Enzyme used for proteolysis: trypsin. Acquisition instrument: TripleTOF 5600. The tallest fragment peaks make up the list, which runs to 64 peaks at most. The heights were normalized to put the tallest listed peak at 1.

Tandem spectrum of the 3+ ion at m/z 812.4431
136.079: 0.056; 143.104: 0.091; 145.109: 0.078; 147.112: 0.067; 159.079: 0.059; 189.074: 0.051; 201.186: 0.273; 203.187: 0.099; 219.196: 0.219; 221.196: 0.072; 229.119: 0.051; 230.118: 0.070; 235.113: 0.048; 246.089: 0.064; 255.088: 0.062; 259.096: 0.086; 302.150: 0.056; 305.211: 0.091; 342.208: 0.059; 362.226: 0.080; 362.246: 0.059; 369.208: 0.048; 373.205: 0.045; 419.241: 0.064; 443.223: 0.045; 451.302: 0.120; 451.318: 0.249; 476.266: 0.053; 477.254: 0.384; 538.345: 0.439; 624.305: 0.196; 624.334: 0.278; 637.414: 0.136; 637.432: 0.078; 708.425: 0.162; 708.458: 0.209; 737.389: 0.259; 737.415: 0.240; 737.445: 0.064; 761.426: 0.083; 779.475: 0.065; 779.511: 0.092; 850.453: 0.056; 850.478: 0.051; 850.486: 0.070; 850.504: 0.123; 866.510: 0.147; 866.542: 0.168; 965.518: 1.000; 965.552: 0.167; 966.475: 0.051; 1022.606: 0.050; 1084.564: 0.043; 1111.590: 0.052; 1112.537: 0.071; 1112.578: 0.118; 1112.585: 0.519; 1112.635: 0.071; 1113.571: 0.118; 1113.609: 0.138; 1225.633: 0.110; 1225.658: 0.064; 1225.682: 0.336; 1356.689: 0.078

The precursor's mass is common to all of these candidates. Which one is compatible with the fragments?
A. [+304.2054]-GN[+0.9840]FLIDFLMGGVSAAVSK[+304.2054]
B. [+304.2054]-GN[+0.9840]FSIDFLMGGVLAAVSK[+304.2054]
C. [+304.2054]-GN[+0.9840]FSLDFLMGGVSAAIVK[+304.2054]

Select A ([+304.2054]-GN[+0.9840]FLIDFLMGGVSAAVSK[+304.2054]). Compare the matched b and y ions: 13 for A, 6 for B and 3 for C.

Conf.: 0.98
Fragment assignments:
  451.318 y1 +K[+304.2054]
  538.345 y2 +S
  637.414 y3 +V
  708.458 y4 +A
  779.475 y5 +A
  866.510 y6 +S
  1022.606 y8 +GV
  362.226 b1 +[+304.2054]-G
  477.254 b2 +N[+0.9840]
  624.334 b3 +F
  737.415 b4 +L
  850.504 b5 +I
  965.518 b6 +D
  1112.585 b7 +F
  1225.682 b8 +L
  1356.689 b9 +M
  229.119 int(ID)
  246.089 int(MGG)
  302.150 int(LMG)
  305.211 intact tag